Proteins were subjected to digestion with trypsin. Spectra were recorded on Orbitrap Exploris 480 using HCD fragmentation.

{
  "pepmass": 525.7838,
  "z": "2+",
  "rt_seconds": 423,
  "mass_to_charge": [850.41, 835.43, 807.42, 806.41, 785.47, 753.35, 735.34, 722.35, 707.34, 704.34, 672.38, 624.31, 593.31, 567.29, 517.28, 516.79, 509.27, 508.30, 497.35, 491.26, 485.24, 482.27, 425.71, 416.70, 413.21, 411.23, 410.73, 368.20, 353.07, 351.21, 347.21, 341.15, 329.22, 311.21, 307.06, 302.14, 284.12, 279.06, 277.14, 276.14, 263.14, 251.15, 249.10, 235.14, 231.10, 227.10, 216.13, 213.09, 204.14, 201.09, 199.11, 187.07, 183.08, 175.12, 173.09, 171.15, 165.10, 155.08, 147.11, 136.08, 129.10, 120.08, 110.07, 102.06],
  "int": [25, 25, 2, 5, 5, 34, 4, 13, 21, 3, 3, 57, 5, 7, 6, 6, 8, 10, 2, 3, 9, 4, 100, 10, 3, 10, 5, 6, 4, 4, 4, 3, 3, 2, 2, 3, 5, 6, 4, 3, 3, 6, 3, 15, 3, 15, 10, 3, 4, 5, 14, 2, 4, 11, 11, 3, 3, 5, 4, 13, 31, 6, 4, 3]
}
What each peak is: 129.10: y1-H2O, 835.43: y7, 199.11: b2-NH3, 722.35: y6, 216.13: b2, 516.79: p-H2O^2, 517.28: p-NH3^2, 120.08: Imm-F, 593.31: y5, 351.21: y3, 204.14: y2, 147.11: y1, 482.27: y8^2, 329.22: b3, 102.06: Imm-E, 704.34: y6-H2O, 311.21: b3-H2O
Possible identities:
  SKIEQNFGK | 99%
Intensity explained: 23%
Backbone bonds with an ion: 7 of 8